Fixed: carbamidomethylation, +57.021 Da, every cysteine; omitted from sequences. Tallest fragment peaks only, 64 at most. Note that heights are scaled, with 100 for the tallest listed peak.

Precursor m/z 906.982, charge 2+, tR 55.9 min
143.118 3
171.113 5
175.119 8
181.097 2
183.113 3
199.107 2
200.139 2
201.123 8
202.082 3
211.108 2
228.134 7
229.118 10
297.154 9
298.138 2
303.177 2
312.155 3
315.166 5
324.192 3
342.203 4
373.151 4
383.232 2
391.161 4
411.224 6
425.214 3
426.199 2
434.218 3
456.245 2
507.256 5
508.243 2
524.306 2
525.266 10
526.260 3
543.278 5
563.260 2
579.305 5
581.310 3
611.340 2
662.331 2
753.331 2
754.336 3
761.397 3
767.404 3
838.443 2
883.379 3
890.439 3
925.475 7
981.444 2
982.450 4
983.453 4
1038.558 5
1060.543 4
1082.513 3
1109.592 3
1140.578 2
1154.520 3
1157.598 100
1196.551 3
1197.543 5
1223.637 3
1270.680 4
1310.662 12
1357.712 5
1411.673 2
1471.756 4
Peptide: EVLNSIPGLEVVEMQR
Probability: 0.99
Other candidates: none
PTMs: none; Formula: C78H133N21O26S; Theoretical neutral mass: 1811.9451 Da; Explained intensity: 65%; Cleavages seen: 13 of 15; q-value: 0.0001; Protein's organism: Myxococcus xanthus
Ion assignments:
143.118 3 GL-CO internal
171.113 5 GL internal
175.119 8 y1
181.097 2 ?
183.113 3 ?
199.107 2 ?
200.139 2 LN-CO internal
201.123 8 a2
202.082 3 NS internal
211.108 2 b2-H2O
228.134 7 LN internal
229.118 10 b2
297.154 9 LNS-H2O internal
298.138 2 ?
303.177 2 y2
312.155 3 ?
315.166 5 LNS internal
324.192 3 b3-H2O
342.203 4 b3
373.151 4 ?
383.232 2 ?
391.161 4 ?
411.224 6 ?
425.214 3 ?
426.199 2 ?
434.218 3 y3
456.245 2 b4
507.256 5 ?
508.243 2 ?
524.306 2 ?
525.266 10 b5-H2O
526.260 3 ?
543.278 5 b5
563.260 2 y4
579.305 5 y10(2+)
581.310 3 ?
611.340 2 ?
662.331 2 y5
753.331 2 ?
754.336 3 ?
761.397 3 y6
767.404 3 ?
838.443 2 ?
883.379 3 ?
890.439 3 y7
925.475 7 ?
981.444 2 ?
982.450 4 ?
983.453 4 ?
1038.558 5 ?
1060.543 4 y9
1082.513 3 ?
1109.592 3 ?
1140.578 2 y10-NH3
1154.520 3 ?
1157.598 100 y10
1196.551 3 ?
1197.543 5 ?
1223.637 3 ?
1270.680 4 y11
1310.662 12 ?
1357.712 5 y12
1411.673 2 ?
1471.756 4 y13
Probable second peptide in the scan: EFNISNALSASVGVSYR [z=2] - b3 391.161, y3 425.214, y7 767.404, y8 838.443, y9 925.475, y10 1038.558, y11 1109.592, y12 1223.637, y13 1310.662

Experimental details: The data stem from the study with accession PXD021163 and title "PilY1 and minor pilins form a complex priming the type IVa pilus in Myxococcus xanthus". This one is from Myxococcus xanthus DK 1622. Proteins were subjected to digestion with trypsin. Tandem mass spectra were obtained on Q Exactive.